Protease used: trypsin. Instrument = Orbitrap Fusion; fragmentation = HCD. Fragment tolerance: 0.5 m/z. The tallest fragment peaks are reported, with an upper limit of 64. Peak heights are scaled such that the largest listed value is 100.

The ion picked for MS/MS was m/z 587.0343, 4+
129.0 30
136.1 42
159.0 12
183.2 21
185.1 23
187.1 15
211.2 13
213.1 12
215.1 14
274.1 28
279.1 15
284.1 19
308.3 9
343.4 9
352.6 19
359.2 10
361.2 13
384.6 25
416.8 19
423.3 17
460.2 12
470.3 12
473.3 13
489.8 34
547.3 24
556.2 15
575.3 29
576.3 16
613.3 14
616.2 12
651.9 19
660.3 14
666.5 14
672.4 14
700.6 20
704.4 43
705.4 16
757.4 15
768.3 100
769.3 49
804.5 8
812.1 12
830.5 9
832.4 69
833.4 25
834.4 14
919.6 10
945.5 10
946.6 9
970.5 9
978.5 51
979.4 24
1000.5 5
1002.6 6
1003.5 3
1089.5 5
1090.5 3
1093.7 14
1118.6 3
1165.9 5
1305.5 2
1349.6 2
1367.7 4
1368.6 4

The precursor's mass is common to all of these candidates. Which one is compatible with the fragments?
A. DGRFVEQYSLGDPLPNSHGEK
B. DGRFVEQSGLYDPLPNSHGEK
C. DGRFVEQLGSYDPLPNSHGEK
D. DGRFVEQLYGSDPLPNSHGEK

C, sequence DGRFVEQLGSYDPLPNSHGEK.

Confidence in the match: 0.99
Peak assignments: 129.0 (y1-H2O) | 136.1 (imm. Y) | 279.1 (y5^2+ or b5-H2O^2+) | 416.8 (b7^2+) | 470.3 (y4) | 473.3 (b8^2+) | 489.8 (y9^2+) | 547.3 (y10^2+ or a5) | 575.3 (b5) | 672.4 (y12^2+) | 704.4 (b6) | 705.4 (b6 isotope) | 757.4 (y14^2+) | 768.3 (y7) | 769.3 (y7 isotope) | 832.4 (b7) | 833.4 (b7 isotope) | 945.5 (b8) | 978.5 (y9) | 979.4 (y9 isotope) | 1002.6 (b9) | 1003.5 (b9 isotope) | 1089.5 (b10) | 1090.5 (b10 isotope) | 1093.7 (y10) | 1349.6 (b12-H2O) | 1367.7 (b12) | 1368.6 (b12 isotope)